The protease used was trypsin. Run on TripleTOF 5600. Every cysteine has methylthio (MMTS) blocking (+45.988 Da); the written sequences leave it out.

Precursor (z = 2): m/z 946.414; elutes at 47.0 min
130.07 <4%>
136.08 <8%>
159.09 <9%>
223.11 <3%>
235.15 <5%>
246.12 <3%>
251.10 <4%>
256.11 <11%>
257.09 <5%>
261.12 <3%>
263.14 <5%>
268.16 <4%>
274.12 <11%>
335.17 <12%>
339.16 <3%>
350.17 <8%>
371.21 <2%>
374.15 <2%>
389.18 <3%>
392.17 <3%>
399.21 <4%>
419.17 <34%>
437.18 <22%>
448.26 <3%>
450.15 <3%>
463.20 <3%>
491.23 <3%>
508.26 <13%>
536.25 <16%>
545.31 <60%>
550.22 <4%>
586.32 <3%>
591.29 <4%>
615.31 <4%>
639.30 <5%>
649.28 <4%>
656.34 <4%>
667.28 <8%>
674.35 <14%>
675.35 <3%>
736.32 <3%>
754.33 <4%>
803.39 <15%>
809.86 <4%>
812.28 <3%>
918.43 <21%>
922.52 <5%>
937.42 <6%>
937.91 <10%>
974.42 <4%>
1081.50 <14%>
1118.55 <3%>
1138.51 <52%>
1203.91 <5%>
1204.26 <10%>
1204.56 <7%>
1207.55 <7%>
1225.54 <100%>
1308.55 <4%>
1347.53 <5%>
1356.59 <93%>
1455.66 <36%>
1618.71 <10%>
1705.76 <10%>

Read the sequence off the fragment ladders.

The precursor, m/z 946.414 with charge state 2+, has neutral mass 1890.813 Da.

y series, reading in from the C-terminus, initial value water plus a proton (19.018):
y? 335.17: +316.15 = residues left unassigned
y? 448.26: +113.09 = L/I
y? 545.31: +97.05 = P
y? 674.35: +129.04 = E
y? 803.39: +129.04 = E
y? 918.43: +115.04 = D
y? 1081.50: +163.07 = Y
y? 1138.51: +57.01 = G
y? 1225.54: +87.03 = S
y? 1356.59: +131.05 = M
y? 1455.66: +99.07 = V
y? 1618.71: +163.05 = Y
y? 1705.76: +87.05 = S
Taking the last y ion from MH+ leaves 186.06 = W

Take a proton (1.007) as the start and read the b series from the N-terminus:
b2 274.12: +273.11 = possibly S + W (order not shown)
b3 437.18: +163.06 = Y
b4 536.25: +99.07 = V
b5 667.28: +131.03 = M

Result: WSYVMSGYDEEPL[316.15], incomplete where a mass is shown. L is written for L/I.

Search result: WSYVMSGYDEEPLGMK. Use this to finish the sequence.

- GMK: calculated 316.157, observed 316.15
The peptide's calculated mass is 1890.817 Da.

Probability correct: 99%
Peaks accounted for:
1225.54  y11
1356.59  y12
545.31  y5
1138.51  y10
1455.66  y13
419.17  b3-H2O
437.18  b3
918.43  y8
536.25  b4
803.39  y7
1081.50  y9
674.35  y6
508.26  a4
335.17  y3
274.12  b2
256.11  b2-H2O
1705.76  y15
937.91  p-NH3 2+
1618.71  y14
159.09  immonium W
136.08  immonium Y
667.28  b5
350.17  internal SYV
1207.55  y11-H2O
937.42  p-H2O 2+
1347.53  b11
235.15  internal YV-CO
639.30  a5
263.14  internal YV
399.21  internal PLGM
268.16  internal PLG
974.42  b8
656.34  y6-H2O
649.28  b5-H2O
251.10  internal SY
754.33  b6
809.86  y14 2+
736.32  b6-H2O
448.26  y4
261.12  y2-NH3
223.11  internal SY-CO
246.12  a2